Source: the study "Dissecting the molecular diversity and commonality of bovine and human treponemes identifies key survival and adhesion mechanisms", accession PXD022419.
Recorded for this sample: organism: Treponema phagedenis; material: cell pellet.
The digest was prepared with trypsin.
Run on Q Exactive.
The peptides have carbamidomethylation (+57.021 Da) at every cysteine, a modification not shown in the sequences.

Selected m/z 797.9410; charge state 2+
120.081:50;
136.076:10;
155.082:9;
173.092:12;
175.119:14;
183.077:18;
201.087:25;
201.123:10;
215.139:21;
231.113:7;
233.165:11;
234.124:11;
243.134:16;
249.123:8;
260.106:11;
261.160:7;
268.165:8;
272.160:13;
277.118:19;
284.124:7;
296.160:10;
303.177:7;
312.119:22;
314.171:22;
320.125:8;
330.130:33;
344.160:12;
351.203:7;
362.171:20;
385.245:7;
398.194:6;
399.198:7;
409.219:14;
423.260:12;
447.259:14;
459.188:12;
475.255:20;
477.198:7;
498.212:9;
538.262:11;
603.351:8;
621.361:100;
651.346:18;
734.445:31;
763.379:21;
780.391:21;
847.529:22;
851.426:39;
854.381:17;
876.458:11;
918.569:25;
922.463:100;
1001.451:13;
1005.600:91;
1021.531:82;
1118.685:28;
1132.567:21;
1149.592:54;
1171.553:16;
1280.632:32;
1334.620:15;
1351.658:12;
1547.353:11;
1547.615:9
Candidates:
#1 EAEFISAILPTYIK (secure, 99%)
Mods: none; Chemical formula: C76H119N15O22; Theoretical neutral mass: 1593.8654 Da; Mass error: +1.3 ppm; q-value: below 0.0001; Order not fixed by the main ion series: E1-A2, P10-T11, Y12-K14
Interpreted peaks: 621.361 -> y5; 1005.600 -> y9; 120.081 -> F immonium; 330.130 -> b3; 734.445 -> y6; 1118.685 -> y10; 201.087 -> b2; 918.569 -> y8; 847.529 -> y7; 312.119 -> b3-18; 362.171 -> internal PTY; 475.255 -> internal LPTY; 183.077 -> b2-18; 272.160 -> internal ISA; 344.160 -> internal PTY-18; 173.092 -> a2; 459.188 -> b4-18; 423.260 -> y3; 136.076 -> Y immonium; 603.351 -> y5-18; 477.198 -> b4; 385.245 -> internal ISAI
Further peaks fit a co-eluting peptide: ELAMQVAAEIESFR (2+, m/z 797.40): 175.119 -> y1; 243.134 -> b2; 314.171 -> b3; 409.219 -> y3; 538.262 -> y4; 651.346 -> y5; 780.391 -> y6; 851.426 -> y7; 922.463 -> y8; 1021.531 -> y9; 1149.592 -> y10; 1280.632 -> y11